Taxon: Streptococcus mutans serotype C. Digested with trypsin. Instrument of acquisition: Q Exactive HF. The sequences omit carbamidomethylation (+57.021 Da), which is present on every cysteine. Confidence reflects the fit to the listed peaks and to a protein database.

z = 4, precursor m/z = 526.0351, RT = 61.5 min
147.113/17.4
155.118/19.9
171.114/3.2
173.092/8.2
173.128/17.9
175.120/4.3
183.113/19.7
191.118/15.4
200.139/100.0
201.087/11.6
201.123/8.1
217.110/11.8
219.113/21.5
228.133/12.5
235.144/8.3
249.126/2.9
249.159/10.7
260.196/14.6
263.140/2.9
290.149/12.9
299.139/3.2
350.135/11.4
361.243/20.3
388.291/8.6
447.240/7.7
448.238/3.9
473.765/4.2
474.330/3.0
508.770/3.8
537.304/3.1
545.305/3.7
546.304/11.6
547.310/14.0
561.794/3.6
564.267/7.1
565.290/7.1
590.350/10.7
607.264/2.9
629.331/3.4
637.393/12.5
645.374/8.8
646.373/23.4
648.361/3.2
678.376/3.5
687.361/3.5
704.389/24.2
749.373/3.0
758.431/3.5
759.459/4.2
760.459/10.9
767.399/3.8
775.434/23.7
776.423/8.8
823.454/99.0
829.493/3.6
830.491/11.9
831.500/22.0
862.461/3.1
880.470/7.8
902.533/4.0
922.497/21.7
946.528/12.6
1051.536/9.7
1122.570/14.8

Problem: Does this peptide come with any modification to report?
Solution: Nope.

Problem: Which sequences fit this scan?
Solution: ISSKYVTTVAEFANSDKIK
ID confidence: 99%

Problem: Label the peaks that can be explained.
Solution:
  147.113 y1
  173.128 a2
  183.113 b2-H2O
  201.123 b2
  260.196 y2
  388.291 y3
  561.794 y10(2+)
  590.350 y5
  678.376 b6
  687.361 y6-NH3
  704.389 y6
  775.434 y7
  862.461 b8-H2O
  880.470 b8
  922.497 y8
  1051.536 y9
  1122.570 y10